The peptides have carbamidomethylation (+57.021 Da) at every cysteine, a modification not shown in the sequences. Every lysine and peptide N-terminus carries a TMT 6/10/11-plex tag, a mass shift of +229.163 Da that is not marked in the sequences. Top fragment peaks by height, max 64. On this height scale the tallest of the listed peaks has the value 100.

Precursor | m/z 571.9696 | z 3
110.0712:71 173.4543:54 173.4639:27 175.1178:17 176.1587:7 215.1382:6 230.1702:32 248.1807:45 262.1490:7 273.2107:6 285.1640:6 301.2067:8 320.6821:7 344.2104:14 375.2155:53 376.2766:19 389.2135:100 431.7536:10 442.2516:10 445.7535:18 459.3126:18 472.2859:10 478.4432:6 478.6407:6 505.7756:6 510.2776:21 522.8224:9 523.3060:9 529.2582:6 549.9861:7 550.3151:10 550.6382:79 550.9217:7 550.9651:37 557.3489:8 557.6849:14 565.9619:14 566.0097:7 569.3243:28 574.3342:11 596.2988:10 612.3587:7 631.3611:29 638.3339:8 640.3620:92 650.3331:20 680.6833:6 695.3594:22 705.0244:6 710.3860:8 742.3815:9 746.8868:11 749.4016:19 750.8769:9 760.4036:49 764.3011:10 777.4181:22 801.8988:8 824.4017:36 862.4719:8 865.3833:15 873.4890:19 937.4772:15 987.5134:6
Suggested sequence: NPQAHIEGN(deam)M(ox)K (confident)
Precursor error: -3.0 ppm | Matched intensity: 58% | Bonds covered: 9 of 10 | From protein: GDP-mannose 4,6 dehydratase (GMDS, O60547) | Residues: 71-81 | Species: Homo sapiens | Order taken from the database: P2-Q3
Ion assignments: 110.0712 -> immonium H, 230.1702 -> intact tag, 344.2104 -> b1, 376.2766 -> y1, 389.2135 -> b5(2+), 445.7535 -> b6(2+), 459.3126 -> y2-CH4SO, 510.2776 -> b7(2+), 523.3060 -> y2, 529.2582 -> y7-NH3(2+), 550.6382 -> precursor-CH4SO(3+), 565.9619 -> precursor-H2O(3+), 569.3243 -> b3, 574.3342 -> y3-CH4SO, 596.2988 -> b9(2+), 631.3611 -> y4-CH4SO, 638.3339 -> y3, 640.3620 -> b4, 695.3594 -> y4, 760.4036 -> b5-NH3, 777.4181 -> b5, 824.4017 -> y5, 873.4890 -> b6-NH3, 937.4772 -> y6

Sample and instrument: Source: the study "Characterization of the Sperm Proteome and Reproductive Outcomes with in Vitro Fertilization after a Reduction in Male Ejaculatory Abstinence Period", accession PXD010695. The origin of the sample is Homo sapiens. Experimental condition: material: sperm from semen; clinical group: normal. For digestion, trypsin was used. The instrument in this experiment was Orbitrap Fusion; ions were fragmented by HCD.